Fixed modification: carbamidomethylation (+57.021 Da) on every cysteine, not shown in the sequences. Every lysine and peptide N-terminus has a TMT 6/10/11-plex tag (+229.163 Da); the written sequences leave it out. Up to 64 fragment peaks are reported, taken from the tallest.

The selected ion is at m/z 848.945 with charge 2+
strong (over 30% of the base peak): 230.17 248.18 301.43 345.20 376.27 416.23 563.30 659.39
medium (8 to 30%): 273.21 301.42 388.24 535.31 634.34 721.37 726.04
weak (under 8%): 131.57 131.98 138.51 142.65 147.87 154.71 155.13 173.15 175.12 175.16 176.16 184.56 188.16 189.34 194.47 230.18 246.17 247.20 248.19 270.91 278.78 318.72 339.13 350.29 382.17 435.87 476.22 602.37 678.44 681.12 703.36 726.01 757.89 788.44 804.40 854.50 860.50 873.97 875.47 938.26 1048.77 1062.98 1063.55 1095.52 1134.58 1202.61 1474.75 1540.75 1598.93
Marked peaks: [(230.17, "intact tag"), (659.39, "y4+"), (416.23, "b2+"), (345.20, "b1+"), (563.30, "b3+"), (376.27, "y1+"), (634.34, "b4+"), (388.24, "a2+"), (721.37, "b5+"), (535.31, "a3+"), (602.37, "y3+"), (875.47, "y6+"), (1095.52, "b9+"), (703.36, "b5-H2O+"), (1134.58, "y9+"), (1063.55, "y8+"), (804.40, "b6-H2O+"), (788.44, "y5+")]
What it could be:
1) DAFASTSEGPEK | 99%
PTMs: only the fixed ones
Calculated monoisotopic mass: 1695.8721 Da
Share of listed intensity explained: 59%
Bonds covered: 10 of 11
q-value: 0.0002
Protein match: Soluble lamin-associated protein of 75 kDa (Fam169a, Q5XG69)
Location: 308-319
Protein's organism: Mus musculus
Precursor neutral mass: 1695.875 Da
Order not shown by the fragments: P10-E11

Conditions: The sample is from Mus musculus. Experimental condition: run type: fraction series; material: hippocampus; time: 12 months of age; extract: RIPA-insoluble fraction (8 M urea, 2% SDS); tmt mix: wild type and N40K transgenic; fraction: 30. Digestion protease: trypsin. Instrument: Q Exactive HF, HCD.